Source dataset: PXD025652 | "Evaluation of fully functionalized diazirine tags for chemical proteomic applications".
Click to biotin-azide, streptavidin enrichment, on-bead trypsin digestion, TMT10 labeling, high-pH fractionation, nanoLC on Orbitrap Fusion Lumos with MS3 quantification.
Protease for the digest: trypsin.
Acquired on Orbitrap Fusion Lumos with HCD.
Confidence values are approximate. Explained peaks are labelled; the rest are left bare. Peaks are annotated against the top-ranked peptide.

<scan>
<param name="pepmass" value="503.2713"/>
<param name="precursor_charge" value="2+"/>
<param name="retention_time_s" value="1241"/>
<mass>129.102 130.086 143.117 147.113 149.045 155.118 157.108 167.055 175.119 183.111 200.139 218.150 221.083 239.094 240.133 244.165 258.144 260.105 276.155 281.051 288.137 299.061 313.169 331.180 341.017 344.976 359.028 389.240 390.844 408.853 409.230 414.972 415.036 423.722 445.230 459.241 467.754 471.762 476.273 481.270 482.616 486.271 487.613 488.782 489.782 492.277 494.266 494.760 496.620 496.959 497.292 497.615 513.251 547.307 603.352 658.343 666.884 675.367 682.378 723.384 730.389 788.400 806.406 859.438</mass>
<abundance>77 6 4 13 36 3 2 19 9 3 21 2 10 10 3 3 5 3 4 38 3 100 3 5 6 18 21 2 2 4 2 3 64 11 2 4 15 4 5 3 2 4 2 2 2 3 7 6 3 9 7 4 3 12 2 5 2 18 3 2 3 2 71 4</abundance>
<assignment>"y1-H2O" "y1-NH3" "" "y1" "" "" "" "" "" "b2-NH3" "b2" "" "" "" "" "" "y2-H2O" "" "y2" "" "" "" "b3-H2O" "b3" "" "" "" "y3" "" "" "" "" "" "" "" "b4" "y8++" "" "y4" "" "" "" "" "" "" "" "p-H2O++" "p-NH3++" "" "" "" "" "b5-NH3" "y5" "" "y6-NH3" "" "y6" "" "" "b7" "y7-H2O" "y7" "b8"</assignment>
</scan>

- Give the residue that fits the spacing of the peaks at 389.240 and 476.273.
  The two peaks differ by 87.033; this matches serine (S), residue mass 87.032.

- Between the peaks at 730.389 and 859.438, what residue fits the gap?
  For a gap of 129.049, the match is glutamate (E), with residue mass 129.043.

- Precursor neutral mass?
  Neutral mass: 1004.528 Da; formula: (m/z − 1.00728) × 2.

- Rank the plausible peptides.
  1. AKMQASIEK: very high, 99%

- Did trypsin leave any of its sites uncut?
  1 in total, after K2.